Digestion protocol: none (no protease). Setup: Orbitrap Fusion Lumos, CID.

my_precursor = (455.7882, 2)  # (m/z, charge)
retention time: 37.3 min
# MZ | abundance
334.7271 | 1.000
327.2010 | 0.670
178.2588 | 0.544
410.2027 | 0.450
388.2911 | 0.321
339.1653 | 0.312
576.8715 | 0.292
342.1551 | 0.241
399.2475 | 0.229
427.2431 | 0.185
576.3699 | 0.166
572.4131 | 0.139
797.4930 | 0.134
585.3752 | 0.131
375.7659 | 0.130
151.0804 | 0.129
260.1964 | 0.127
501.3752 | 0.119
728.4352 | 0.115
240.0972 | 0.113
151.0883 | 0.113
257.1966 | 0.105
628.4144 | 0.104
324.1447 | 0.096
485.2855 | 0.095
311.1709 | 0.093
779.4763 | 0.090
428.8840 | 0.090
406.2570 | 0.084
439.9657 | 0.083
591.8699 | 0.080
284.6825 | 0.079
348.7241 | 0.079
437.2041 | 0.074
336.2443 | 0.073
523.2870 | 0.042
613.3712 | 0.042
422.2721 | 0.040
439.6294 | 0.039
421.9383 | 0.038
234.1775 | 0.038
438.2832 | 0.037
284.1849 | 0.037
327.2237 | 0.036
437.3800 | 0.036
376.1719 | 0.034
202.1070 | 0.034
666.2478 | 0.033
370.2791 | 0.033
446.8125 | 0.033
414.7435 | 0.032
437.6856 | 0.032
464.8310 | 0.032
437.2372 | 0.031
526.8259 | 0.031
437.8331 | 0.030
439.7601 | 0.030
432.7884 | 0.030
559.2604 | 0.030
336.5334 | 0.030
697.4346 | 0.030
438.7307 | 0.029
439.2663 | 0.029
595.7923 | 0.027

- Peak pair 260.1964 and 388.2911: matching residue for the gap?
  The residue mass of lysine (K) is 128.0950, which matches the gap of 128.0947.

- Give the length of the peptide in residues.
  8 residues.

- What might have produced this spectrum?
  [Gln->pyro-Glu]-QQVAIKKI
Reliability: 0.99

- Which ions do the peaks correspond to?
  260.1964 → y2
388.2911 → y3
501.3752 → y4
572.4131 → y5
336.2443 → y6²⁺
240.0972 → b2
339.1653 → b3
410.2027 → b4
523.2870 → b5
779.4763 → b7
370.2791 → y3-H2O
311.1709 → a3